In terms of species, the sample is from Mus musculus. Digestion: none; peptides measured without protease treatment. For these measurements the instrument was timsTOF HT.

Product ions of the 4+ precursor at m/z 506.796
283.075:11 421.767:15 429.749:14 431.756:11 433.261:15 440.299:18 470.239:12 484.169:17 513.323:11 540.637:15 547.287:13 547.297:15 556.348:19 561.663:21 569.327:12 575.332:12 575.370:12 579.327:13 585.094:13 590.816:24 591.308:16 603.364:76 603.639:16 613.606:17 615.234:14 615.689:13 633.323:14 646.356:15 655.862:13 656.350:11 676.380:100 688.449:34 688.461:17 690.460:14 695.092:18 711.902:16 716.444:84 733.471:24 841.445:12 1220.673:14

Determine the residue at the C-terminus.
Tyrosine, written Y.

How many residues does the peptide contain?
Number of residues: 17.

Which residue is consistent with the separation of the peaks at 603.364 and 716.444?
Taking the difference yields 113.080, in agreement with leucine or isoleucine (L/I), residue mass 113.084.

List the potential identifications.
VRALYIKSTMGKPQRLY
ID confidence: 0.99

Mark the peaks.
433.26 [y3-H2O]; 440.30 [b4]; 547.30 [y9²⁺]; 575.37 [a5]; 579.33 [y4]; 590.82 [y10²⁺]; 603.36 [b5]; 676.38 [y5]; 688.45 [a6]; 716.44 [b6]

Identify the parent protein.
Large ribosomal subunit protein uL1 (Rpl10a, P53026), residues 201 to 217.

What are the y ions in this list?
y4, y5, y9 and y10.